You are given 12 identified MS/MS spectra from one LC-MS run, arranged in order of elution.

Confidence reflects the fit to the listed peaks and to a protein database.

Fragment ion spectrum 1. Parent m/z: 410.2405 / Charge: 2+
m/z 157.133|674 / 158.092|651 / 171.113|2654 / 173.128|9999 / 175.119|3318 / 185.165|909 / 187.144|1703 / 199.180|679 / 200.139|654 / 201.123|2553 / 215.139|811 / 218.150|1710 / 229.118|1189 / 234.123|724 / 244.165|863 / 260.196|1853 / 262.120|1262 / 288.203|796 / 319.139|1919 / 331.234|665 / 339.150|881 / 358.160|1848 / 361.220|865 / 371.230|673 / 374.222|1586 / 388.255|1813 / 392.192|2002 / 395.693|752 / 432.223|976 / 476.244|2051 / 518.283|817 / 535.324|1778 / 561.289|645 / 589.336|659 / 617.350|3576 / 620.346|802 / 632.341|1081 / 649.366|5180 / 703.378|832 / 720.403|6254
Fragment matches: 171.113: b2, 200.139: y2-H2O, 201.123: y2-NH3, 218.150: y2, 319.139: int NFG, 331.234: y3, 371.230: y4-NH3, 388.255: y4, 432.223: b4, 535.324: y5, 632.341: y6-NH3, 649.366: y6, 703.378: y7-NH3, 720.403: y7
Possible peptides: {"VANFGLAK": 0.99}
Modified residues: none
Chemical formula: C38H62N10O10

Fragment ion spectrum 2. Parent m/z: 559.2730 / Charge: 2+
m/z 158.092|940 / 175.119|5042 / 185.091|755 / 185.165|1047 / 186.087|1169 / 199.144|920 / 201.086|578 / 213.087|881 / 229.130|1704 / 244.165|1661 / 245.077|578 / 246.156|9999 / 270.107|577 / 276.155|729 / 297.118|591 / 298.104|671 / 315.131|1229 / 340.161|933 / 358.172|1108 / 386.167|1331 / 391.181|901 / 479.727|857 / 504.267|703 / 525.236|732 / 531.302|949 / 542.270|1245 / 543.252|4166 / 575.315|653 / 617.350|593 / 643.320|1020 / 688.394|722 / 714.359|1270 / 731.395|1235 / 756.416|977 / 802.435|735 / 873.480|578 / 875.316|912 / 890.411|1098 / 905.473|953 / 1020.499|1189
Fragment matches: 245.077: b2, 276.155: y2, 298.104: b3-H2O, 391.181: y3, 504.267: y4, 617.350: y5, 714.359: y6-NH3, 731.395: y6, 802.435: y7, 873.480: y8
Possible peptides: {"EDAANLIDEK": 0.90}
Modified residues: none
Chemical formula: C46H76N12O20

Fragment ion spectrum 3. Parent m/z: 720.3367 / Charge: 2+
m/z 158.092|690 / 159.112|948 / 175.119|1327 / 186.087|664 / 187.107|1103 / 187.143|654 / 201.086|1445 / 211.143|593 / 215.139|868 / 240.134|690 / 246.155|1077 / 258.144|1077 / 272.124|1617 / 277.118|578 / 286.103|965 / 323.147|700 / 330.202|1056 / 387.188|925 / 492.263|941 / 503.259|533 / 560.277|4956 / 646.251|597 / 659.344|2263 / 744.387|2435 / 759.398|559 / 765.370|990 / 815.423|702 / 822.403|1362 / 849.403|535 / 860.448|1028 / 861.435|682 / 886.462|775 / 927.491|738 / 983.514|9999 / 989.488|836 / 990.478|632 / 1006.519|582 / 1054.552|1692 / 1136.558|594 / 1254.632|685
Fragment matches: 258.144: y2-H2O, 286.103: b3-H2O, 560.277: y10-NH3++, 759.398: y7, 860.448: y8, 989.488: y9, 1136.558: y10
Possible peptides: {"SSEFETAIQNGEK": 0.90}
Modified residues: none
Chemical formula: C60H94N16O25

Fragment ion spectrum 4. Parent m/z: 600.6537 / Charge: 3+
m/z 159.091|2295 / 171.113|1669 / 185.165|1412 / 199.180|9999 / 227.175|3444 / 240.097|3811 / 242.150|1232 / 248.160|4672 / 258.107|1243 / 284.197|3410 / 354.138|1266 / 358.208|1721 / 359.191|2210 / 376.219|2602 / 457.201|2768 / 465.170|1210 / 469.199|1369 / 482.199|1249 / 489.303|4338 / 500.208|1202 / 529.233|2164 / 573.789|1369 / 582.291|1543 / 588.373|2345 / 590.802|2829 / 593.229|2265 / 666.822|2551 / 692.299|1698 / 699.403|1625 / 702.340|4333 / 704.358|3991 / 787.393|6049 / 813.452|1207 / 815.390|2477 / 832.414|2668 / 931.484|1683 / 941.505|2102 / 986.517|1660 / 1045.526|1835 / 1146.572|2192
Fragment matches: 171.113: int LG, 199.180: a2, 227.175: b2, 240.097: int AGE-H2O, 242.150: int GLA, 258.107: int AGE, 284.197: b3, 573.789: y10++, 666.822: y12++, 702.340: y13++, 704.358: y6, 787.393: y15++, 815.390: y7-NH3, 832.414: y7, 931.484: y8, 1045.526: y9, 1146.572: y10
Possible peptides: {"LLGLAGETNVQGEDQKK": 0.99}
Modified residues: none
Chemical formula: C76H130N22O28

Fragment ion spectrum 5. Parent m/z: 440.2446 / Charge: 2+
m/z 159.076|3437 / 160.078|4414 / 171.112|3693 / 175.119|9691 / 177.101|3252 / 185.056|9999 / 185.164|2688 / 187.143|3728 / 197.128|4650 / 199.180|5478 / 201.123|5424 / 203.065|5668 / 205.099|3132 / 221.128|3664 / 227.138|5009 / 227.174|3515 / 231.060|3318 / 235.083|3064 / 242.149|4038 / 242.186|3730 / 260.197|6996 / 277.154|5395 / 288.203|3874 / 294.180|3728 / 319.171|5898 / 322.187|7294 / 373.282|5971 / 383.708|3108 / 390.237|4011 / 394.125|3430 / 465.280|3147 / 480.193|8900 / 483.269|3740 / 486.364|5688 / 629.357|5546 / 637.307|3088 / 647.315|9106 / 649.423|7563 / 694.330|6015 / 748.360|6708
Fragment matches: 203.065: a2, 231.060: b2, 242.186: y2-H2O, 260.197: y2, 373.282: y3, 394.125: b3, 486.364: y4, 649.423: y5
Possible peptides: {"DDYLLIK": 0.95}
Modified residues: none
Chemical formula: C41H66N8O13
Likely also present: HGGGGGGFGGGGFGSR, charge 3, m/z 440.87; its peaks: 175.119: y1, 319.171: y3, 480.193: b7, 637.307: y7, 694.330: y8

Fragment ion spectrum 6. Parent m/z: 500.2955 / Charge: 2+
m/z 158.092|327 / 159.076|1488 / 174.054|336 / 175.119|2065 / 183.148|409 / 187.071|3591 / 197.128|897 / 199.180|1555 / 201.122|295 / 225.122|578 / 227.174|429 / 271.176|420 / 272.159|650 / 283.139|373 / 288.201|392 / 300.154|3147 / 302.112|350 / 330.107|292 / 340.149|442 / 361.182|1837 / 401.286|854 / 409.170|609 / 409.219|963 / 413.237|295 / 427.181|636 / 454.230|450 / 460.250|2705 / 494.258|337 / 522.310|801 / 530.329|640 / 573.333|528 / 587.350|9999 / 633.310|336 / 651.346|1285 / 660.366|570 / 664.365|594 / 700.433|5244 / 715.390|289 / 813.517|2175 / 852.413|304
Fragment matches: 158.092: y1-NH3, 159.076: a2, 175.119: y1, 187.071: b2, 199.180: int LI-CO, 227.174: int LI, 271.176: y2-NH3, 272.159: a3, 288.201: y2, 300.154: b3, 401.286: y3, 413.237: b4, 530.329: y4, 587.350: y5, 700.433: y6, 813.517: y7
Possible peptides: {"GELIGEILR": 0.99}
Modified residues: none
Chemical formula: C44H78N12O14

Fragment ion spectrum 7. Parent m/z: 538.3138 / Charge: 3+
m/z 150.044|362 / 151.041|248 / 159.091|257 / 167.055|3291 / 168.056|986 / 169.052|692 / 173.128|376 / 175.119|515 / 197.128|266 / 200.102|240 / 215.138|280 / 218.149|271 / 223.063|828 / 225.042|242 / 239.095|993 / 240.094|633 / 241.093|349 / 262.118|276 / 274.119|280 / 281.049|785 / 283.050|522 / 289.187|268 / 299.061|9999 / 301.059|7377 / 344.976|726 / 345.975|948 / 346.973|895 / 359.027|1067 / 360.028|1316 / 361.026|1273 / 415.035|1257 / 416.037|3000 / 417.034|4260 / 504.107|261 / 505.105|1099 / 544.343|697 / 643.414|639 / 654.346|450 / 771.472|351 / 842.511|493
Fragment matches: 218.149: y2, 289.187: y3, 544.343: y6, 643.414: y7, 654.346: b7-H2O, 771.472: y8, 842.511: y9
Possible peptides: {"LGGETLTVAQVAAIAAK": 0.90}
Modified residues: none
Chemical formula: C71H125N19O23

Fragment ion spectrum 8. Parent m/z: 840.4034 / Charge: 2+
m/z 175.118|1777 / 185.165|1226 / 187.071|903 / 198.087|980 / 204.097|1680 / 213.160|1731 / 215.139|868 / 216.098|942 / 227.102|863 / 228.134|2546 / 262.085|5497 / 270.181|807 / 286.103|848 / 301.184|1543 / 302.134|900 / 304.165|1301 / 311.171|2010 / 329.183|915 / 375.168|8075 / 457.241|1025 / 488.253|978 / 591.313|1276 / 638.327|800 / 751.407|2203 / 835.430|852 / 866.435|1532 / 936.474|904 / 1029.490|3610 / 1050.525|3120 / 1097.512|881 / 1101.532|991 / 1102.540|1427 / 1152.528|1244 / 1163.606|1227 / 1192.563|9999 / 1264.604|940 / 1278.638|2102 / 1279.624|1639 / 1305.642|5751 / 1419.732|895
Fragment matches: 175.118: y1, 198.087: b2-CH4SO, 228.134: int NL, 262.085: b2, 311.171: b3-CH4SO, 375.168: b3, 488.253: b4, 638.327: y5, 751.407: y6, 866.435: y7, 1029.490: y8, 1192.563: y9, 1305.642: y10
Possible peptides: {"M(ox)NLIYYDLYQATR": 0.90}
Modified residues: oxidation on M1
Chemical formula: C76H114N18O23S

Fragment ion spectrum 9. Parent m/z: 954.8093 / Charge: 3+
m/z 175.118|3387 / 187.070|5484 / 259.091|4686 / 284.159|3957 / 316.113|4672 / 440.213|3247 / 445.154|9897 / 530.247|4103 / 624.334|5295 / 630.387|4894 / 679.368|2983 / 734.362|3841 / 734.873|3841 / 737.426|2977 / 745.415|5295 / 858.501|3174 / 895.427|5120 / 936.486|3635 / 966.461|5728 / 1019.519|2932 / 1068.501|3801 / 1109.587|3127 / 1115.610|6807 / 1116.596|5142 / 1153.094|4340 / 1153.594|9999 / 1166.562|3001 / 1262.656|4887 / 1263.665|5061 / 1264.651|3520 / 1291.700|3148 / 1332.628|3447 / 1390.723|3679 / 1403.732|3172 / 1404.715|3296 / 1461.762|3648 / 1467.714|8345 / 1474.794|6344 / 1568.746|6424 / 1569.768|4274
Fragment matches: 175.118: y1, 187.070: b2, 316.113: b3, 440.213: int PDGAV, 445.154: b4, 734.362: y13++, 1153.094: y22++, 1153.594: y22++ iso1, 1467.714: y13
Possible peptides: {"GEEEIPDGAVALITPDM(ox)PDVLSHVSVR": 0.90}
Modified residues: oxidation on M17
Chemical formula: C123H200N32O44S

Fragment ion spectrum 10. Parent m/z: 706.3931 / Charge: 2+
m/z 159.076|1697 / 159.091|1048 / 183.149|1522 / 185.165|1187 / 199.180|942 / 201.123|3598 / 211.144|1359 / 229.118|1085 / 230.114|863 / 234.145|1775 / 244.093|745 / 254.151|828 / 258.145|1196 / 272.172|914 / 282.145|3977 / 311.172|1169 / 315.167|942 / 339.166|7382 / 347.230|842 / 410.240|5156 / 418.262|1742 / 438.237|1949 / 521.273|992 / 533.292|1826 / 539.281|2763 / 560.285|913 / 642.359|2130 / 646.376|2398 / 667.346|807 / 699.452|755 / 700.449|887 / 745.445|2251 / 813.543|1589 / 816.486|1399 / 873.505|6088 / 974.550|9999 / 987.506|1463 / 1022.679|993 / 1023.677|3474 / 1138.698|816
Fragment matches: 159.076: int TG, 201.123: int VT, 229.118: int LD, 230.114: int TGA, 234.145: y2, 254.151: a3, 258.145: int GVT, 282.145: b3, 311.172: a4, 315.167: int GVTG, 339.166: b4, 347.230: y3, 410.240: a5, 418.262: y4, 438.237: b5, 521.273: b6-H2O, 533.292: y5, 539.281: b6, 642.359: y14-NH3++, 646.376: y6, 667.346: b8, 745.445: y7, 816.486: y8, 873.505: y9, 974.550: y10
Possible peptides: {"(pyro)-QGLGVTGAVLDALSK": 0.99}
Modified residues: cyclisation to pyroglutamate on the N-terminus
Chemical formula: C62H106N16O21

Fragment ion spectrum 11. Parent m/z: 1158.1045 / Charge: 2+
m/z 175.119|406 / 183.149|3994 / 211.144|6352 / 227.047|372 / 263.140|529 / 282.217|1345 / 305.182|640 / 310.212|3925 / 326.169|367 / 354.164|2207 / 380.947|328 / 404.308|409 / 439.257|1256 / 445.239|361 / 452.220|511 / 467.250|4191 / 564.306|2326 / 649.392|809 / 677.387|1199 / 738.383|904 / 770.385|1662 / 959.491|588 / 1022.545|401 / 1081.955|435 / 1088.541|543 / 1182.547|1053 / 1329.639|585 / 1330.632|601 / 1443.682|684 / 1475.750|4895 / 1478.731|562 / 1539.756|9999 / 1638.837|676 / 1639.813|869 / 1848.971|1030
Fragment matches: 183.149: int LP-CO, 211.144: int LP, 305.182: y3, 310.212: int PLV, 326.169: a3, 354.164: b3, 439.257: a4, 452.220: y4, 467.250: b4, 564.306: b5, 649.392: a6, 677.387: b6, 738.383: y13-CH4SO++, 770.385: y13++, 1182.547: y10, 1329.639: y11, 1330.632: y11 iso1, 1539.756: y13, 1638.837: y14, 1848.971: y16
Possible peptides: {"(pyro)-QELLPLVPLFC(cam)QSLLEM(ox)GTK": 0.90}
Modified residues: cyclisation to pyroglutamate on the N-terminus, carbamidomethylation on C11 and oxidation on M17
Chemical formula: C105H171N23O31S2

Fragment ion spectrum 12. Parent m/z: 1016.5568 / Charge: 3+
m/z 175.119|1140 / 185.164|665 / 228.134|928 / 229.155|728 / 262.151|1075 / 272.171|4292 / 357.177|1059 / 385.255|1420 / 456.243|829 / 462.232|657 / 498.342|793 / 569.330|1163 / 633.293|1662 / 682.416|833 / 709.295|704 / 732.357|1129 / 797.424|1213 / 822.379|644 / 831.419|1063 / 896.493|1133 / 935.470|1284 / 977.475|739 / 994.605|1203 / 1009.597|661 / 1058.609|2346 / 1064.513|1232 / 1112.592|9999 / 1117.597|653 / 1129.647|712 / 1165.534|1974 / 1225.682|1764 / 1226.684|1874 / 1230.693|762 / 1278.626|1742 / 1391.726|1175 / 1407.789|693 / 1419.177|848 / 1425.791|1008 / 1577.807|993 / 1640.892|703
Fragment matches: 175.119: y1, 357.177: b3, 456.243: b4, 732.357: y6, 797.424: b7, 831.419: y7, 896.493: b8, 1112.592: y10, 1117.597: y21-NH3++, 1225.682: y11, 1226.684: y11 iso1, 1230.693: y23-H2O++, 1407.789: b13, 1425.791: y13, 1640.892: y15
Possible peptides: {"LDQVNQVVGIDLLSQSLLPAIVELAEDR": 0.90}
Modified residues: none
Chemical formula: C134H227N35O45
Likely also present: VQDLLLLDVTPLSLGLETAGGVM(ox)TVLIPR, charge 3, m/z 1017.24; its peaks: 228.134: b2, 272.171: y2, 385.255: y3, 498.342: y4, 569.330: b5, 682.416: b6, 1009.597: b9, 1058.609: y10, 1129.647: y11

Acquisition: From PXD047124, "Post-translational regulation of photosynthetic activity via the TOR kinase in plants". The sample was obtained from Nicotiana benthamiana. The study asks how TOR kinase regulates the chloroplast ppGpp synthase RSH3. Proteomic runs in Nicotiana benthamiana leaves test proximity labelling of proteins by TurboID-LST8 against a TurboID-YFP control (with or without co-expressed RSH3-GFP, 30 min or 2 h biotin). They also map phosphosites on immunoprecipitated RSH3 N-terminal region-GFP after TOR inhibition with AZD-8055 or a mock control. Agroinfiltrated leaves; biotin-labelled proteins enriched on streptavidin beads, or GFP-fusions immunoprecipitated with anti-GFP nanobody beads; on-bead or S-trap trypsin digestion; C18 nanoLC, Q Exactive Plus positive mode, top-10 DDA. Experimental condition: material: leaf; treatment: biotin labelling; time: 30 min; extract: streptavidin enrichment of biotinylated proteins. Digest: trypsin. Ion dissociation was performed by HCD.